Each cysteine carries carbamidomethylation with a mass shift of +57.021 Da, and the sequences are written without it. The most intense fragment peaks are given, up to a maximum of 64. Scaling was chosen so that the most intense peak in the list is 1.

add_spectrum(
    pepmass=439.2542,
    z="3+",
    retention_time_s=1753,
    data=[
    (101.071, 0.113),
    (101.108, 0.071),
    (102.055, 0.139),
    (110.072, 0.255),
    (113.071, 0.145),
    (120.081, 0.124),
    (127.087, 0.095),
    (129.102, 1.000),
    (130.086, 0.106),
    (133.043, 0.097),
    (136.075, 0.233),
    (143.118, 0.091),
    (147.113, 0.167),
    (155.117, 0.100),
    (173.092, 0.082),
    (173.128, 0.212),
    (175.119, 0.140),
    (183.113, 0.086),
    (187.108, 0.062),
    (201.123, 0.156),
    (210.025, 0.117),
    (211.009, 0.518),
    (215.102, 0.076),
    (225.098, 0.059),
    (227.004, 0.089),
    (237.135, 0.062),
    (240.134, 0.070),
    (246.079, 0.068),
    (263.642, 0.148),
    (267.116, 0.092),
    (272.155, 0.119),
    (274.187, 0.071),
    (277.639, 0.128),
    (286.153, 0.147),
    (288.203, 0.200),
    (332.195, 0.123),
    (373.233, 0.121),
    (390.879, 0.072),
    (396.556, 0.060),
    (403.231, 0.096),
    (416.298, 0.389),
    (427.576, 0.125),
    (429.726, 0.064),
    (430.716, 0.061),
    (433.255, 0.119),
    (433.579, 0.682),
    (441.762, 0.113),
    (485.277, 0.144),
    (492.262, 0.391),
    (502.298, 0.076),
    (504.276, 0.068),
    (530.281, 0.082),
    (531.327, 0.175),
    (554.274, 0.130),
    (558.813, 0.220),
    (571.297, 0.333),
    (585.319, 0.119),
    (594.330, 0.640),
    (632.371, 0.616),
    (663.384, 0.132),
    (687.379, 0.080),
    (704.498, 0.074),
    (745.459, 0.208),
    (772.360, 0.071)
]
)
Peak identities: 147.113 = y1 | 416.298 = y3 | 531.327 = y4 | 632.371 = y5 | 745.459 = y6 | 373.233 = y6 2+ | 441.762 = y7 2+ | 485.277 = y8 2+ | 558.813 = y9 2+ | 594.330 = y10 2+ | 396.556 = y10 3+ | 571.297 = b5 | 286.153 = b5 2+ | 585.319 = b10 2+ | 129.102 = y1-H2O | 130.086 = y1-NH3 | 183.113 = b2-NH3 | 554.274 = b5-NH3 | 277.639 = b5-NH3 2+ | 101.108 = a1 | 433.255 = p-H2O 3+ | 433.579 = p-NH3 3+ | 225.098 = internal-SH | 110.072 = immonium H | 120.081 = immonium F
Peptide call: KAFSHLTDLRK
Confidence in the match: very high, 99%
Modifications: none | Elemental formula: C59H98N18O16 | Theoretical neutral mass: 1314.7408 Da | Error: -0.0 ppm | Backbone bonds with an ion: 9 of 10 | Protein: Zinc finger protein 607 (ZNF607, Q96SK3) | Protein positions: 149-159 | Taxon: Homo sapiens | Neutral mass: 1314.741 Da | Order taken from the database: L9-R10

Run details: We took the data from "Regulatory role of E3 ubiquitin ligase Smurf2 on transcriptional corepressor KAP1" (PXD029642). Sampled organism(s): Homo sapiens. Sample conditions: strain: HEK293T; material: cells; genotype: FLAG-KAP1 overexpression. Proteins were digested with trypsin. Peptides were fragmented with HCD and the spectra were recorded on Q Exactive.